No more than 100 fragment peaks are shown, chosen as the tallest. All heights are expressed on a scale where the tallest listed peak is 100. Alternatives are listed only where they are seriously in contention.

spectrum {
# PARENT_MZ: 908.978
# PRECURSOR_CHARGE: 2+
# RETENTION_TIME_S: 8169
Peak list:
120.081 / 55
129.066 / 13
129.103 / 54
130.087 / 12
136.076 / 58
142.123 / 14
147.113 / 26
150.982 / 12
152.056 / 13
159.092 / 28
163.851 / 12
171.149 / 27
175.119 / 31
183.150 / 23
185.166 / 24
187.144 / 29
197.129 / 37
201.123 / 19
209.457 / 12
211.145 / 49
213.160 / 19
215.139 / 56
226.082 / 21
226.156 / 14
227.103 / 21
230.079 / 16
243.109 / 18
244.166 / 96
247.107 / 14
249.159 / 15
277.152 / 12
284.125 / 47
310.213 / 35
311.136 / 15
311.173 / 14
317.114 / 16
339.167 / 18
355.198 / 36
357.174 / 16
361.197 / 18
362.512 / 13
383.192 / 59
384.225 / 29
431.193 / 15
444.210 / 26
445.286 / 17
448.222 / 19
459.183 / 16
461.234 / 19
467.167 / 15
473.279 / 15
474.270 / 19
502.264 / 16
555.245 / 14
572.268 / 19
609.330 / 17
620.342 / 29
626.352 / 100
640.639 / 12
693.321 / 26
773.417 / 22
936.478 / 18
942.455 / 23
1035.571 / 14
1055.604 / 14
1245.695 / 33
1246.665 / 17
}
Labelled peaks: F immonium at 120.08, y1-H2O+ at 129.10, y1-NH3+ at 130.09, Y immonium at 136.08, y1+ at 147.11, a2+ at 187.14, b2-H2O+ at 197.13, b2+ at 215.14, y2-H2O+ at 226.16, y2+ at 244.17, internal-PGE at 284.13, internal-PLV at 310.21, internal-PGEV at 383.19, internal-FPGE at 431.19, b4+ at 444.21, internal-TDNQ at 459.18, internal-PLVY at 473.28, b5-NH3+ at 555.25, b5+ at 572.27, y6-NH3+ at 609.33, internal-PLVYF at 620.34, y6+ at 626.35, y7+ at 773.42, y8+ at 936.48, y11+ at 1245.70
Potential peptides:
- LTDNQPLVYFPGEVPK: almost certain
Modifications: none; Calculated monoisotopic mass: 1815.9407 Da; Explained intensity: 53%; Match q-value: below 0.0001; From protein: ATP-binding protein (PMI1372, B4EWK2); Location: 402-417; Observed mass: 1815.941 Da

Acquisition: Species listed for the study: Candida albicans and Proteus mirabilis HI4320. Recorded for this sample: strain: HI4320; medium: KBM cell culture medium; treatment: none (unconditioned medium); time: 5 h. Enzymatic digestion was performed using trypsin. Data were collected on Q Exactive HF.